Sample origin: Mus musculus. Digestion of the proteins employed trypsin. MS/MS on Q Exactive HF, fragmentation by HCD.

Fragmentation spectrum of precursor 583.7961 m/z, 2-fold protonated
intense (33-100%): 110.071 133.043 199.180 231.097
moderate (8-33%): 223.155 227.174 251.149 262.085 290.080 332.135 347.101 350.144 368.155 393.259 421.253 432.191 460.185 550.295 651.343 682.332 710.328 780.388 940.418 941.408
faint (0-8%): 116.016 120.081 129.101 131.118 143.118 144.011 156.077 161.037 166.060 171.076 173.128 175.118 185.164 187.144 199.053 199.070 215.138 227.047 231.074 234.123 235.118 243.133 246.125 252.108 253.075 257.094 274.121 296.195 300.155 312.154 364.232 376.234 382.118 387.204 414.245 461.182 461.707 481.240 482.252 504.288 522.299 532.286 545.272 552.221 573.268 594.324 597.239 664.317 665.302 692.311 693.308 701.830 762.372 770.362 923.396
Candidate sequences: {"LLC[Carbamidomethyl]EGLLHPD": "very strong"}
PTMs: carbamidomethylation on C3
Chemical formula: C51H83N13O16S
Calculated mass: 1165.5801 Da
Organism: Mus musculus
Precursor neutral mass: 1165.578 Da
Specificity: one end was not made by the enzyme
Order taken from the database: P9-D10
Assigned peaks:
- imm. H, 110.071
- imm. C(cam), 133.043
- a2, 199.180
- int(LH-CO), 223.155
- b2, 227.174
- y2, 231.097
- int(HP), 235.118
- int(LC[Carbamidomethyl]-CO), 246.125
- int(LH), 251.149
- int(C[Carbamidomethyl]E-CO), 262.085
- int(LC[Carbamidomethyl]), 274.121
- int(C[Carbamidomethyl]E), 290.080
- int(EGL), 300.155
- int(C[Carbamidomethyl]EG), 347.101
- y3-H2O, 350.144
- int(LLH), 364.232
- y3, 368.155
- b3, 387.204
- int(GLLH), 421.253
- int(LC[Carbamidomethyl]EG), 460.185
- y8-H2O²⁺, 461.707
- y4, 481.240
- a5, 545.272
- b5, 573.268
- y5, 594.324
- y6, 651.343
- y7-H2O, 762.372
- y7, 780.388
- y8, 940.418